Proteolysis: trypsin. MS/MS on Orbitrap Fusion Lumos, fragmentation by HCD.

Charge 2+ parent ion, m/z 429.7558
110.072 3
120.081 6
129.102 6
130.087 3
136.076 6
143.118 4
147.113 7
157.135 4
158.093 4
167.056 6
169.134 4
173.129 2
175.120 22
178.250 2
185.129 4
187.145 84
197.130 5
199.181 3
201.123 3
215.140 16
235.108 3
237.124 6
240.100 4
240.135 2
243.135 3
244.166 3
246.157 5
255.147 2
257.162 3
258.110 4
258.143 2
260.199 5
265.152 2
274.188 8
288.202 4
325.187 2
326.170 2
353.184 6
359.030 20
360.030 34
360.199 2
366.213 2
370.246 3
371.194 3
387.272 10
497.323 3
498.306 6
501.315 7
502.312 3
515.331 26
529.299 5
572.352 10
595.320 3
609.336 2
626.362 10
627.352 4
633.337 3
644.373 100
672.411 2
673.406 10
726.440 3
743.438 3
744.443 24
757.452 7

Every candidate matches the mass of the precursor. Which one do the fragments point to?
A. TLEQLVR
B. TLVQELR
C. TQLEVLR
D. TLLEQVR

A, peptide TLEQLVR.

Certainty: 99%
Assigned peaks: 175.12 = y1, 274.19 = y2, 387.27 = y3, 515.33 = y4, 644.37 = y5, 757.45 = y6, 215.14 = b2, 158.09 = y1-NH3, 257.16 = y2-NH3, 370.25 = y3-NH3, 497.32 = y4-H2O, 498.31 = y4-NH3, 626.36 = y5-H2O, 627.35 = y5-NH3, 197.13 = b2-H2O, 326.17 = b3-H2O, 187.15 = a2, 240.10 = EQ-H2O internal, 243.14 = LE internal, 258.11 = EQ internal, 353.18 = LEQ-H2O internal, 371.19 = LEQ internal